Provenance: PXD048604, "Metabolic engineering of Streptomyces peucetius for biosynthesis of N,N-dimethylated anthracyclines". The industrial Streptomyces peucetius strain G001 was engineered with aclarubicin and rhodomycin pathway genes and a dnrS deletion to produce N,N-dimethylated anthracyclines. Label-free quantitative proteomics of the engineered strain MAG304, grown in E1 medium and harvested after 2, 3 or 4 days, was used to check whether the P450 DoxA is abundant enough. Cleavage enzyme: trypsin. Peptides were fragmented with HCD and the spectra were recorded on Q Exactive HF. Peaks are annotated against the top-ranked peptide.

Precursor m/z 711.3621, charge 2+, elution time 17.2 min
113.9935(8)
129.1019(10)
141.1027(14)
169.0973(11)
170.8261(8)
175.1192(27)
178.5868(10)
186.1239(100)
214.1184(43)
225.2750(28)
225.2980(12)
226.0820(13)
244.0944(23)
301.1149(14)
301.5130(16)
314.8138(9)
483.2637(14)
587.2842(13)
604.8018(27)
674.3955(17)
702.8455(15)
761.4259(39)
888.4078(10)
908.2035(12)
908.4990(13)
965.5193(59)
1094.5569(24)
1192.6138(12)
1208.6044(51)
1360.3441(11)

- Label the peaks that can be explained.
  175.1192 y1 +R | 674.3955 y6 | 761.4259 y7 +S | 908.4990 y8 +F | 965.5193 y9 +G | 483.2637 y9^2+ | 1094.5569 y10 +E | 1208.6044 y11 +N | 604.8018 y11^2+ | 214.1184 b2 +NV | 186.1239 a2 | 702.8455 parent-NH3^2+ | 226.0820 internal NE-H2O | 244.0944 internal NE | 301.1149 internal NEG

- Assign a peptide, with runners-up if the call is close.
  1) NVNEGFSGGEKKR | 0.99

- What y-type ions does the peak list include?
  y1, y6, y7, y8, y9, y10 and y11.

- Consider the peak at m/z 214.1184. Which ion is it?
  m/z 214.1184 corresponds to b2, i.e. the first 2 residues (NV), charge 1+.

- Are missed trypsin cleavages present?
  Missed cleavage count: 2; located after K11 and K12.

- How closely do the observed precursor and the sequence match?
  Theory gives m/z 711.3602; the error is then +2.6 ppm.